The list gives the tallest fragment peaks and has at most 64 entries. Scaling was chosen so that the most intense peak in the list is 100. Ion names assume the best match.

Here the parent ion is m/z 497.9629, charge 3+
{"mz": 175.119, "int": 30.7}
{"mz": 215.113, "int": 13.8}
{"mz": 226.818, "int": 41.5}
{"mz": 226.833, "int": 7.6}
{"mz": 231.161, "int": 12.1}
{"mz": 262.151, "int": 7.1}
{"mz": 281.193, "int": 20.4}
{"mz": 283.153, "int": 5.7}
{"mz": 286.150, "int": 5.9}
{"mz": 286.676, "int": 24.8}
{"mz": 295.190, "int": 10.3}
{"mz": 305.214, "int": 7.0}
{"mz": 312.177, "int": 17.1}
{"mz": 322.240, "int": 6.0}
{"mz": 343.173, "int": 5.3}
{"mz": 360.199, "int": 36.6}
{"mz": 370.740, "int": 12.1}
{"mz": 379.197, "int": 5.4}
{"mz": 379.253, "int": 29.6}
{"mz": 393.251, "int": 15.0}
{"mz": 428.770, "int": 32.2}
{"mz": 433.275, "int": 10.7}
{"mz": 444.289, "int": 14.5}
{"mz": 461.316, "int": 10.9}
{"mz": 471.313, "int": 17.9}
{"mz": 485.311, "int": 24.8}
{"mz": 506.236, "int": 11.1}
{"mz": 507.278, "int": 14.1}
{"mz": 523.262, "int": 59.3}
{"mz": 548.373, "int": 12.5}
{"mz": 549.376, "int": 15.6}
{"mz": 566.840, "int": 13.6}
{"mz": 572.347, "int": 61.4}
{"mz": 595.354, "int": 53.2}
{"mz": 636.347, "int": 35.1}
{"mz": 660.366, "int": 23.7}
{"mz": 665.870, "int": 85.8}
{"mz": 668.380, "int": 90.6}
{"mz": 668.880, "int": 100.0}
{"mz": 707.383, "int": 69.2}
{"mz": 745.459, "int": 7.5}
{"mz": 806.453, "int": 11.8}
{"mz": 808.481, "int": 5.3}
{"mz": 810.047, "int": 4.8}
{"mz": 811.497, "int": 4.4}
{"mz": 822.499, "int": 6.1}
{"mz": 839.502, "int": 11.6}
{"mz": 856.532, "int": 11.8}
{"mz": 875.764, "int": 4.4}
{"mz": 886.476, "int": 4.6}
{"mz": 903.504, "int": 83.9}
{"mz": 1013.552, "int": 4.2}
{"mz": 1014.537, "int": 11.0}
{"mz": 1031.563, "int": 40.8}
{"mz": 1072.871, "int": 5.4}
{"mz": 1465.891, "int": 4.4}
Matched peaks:
175.119 y1
215.113 y2-NH3
231.161 b1^2
286.150 y3-NH3
286.676 b2-NH3^2
295.190 b2^2
305.214 cleaved tag
343.173 y4-NH3
360.199 y4
393.251 b4^2
428.770 b5^2
461.316 b1
485.311 b6^2
506.236 y5-NH3
523.262 y5
566.840 b7^2
572.347 b2-NH3
595.354 b8^2
636.347 y6
707.383 y7
806.453 y8
839.502 b5-NH3
856.532 b5
886.476 y9-NH3
903.504 y9
1014.537 y10-NH3
1031.563 y10
ID: (+304.21)-RQPVAIYGAGR
Confidence: secure, 99%
Chemical formula: C60[13C]7H111N19[15N]2O17 | Monoisotopic mass: 1490.8642 Da | Error: +1.8 ppm | Share of listed intensity explained: 55% | Bonds covered: 9 of 10 | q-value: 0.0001 | Organism: Bdellovibrio bacteriovorus | Neutral mass: 1490.867 Da

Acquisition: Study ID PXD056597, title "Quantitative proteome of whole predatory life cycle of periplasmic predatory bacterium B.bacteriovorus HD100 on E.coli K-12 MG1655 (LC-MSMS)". The sample was obtained from Bdellovibrio bacteriovorus HD100. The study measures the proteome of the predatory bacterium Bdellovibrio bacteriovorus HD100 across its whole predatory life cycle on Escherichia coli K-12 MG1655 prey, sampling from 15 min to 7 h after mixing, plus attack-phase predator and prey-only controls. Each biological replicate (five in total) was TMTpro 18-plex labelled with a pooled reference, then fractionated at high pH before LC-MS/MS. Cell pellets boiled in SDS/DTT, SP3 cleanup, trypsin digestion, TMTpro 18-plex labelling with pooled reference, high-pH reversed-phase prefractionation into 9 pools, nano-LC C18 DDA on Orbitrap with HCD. Recorded for this sample: strain: HD100 and K-12 MG1655; material: cell pellet; genotype: wild type; medium: Ca/HEPES buffer. The protease used was trypsin. Spectra were acquired on Orbitrap Fusion Lumos.